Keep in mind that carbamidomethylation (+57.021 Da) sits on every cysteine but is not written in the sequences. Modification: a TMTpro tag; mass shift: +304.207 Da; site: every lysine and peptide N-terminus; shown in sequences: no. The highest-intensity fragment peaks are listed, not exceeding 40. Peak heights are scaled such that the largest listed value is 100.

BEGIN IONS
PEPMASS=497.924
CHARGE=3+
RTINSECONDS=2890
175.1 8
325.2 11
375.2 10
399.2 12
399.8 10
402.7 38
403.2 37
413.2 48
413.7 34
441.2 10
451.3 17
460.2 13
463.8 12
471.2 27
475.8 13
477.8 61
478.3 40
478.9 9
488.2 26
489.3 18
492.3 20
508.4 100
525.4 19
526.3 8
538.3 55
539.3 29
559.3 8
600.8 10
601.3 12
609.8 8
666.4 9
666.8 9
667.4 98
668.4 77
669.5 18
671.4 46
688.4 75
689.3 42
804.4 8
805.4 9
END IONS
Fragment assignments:
- 175.1: y1+ +R
- 375.2: y3+ +TV
- 538.3: y4+ +Y
- 667.4: y5+ +E
- 804.4: y6+ +H
- 402.7: y6++
- 525.4: b2+ +GY
- 688.4: b3+ +Y
- 413.2: b4++ +H
- 477.8: b5++ +E
- 559.3: b6++ +Y
- 609.8: b7++ +T
- 325.2: y5-H2O++
- 600.8: b7-H2O++
- 492.3: parent-H2O+++
- 526.3: b2+ isotope
- 689.3: b3+ isotope
Candidates:
1) GYYHEYTVR, 99%
Modifications: only the fixed ones; Elemental formula: C63[13C]7H99N15[15N]2O19; Explained intensity: 47%; Bond coverage: 7 of 8; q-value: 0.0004; Observed mass: 1490.750 Da

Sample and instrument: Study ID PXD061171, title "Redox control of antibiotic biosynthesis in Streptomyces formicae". The specimen is from Streptomyces formicae. Recorded for this sample: material: whole-cell biomass; medium: SFM agar; time: 5 days growth. The peptides result from digestion with trypsin. Instrument: Orbitrap Eclipse; fragmentation: CID. The fragment scans are low resolution (about ±0.5 m/z).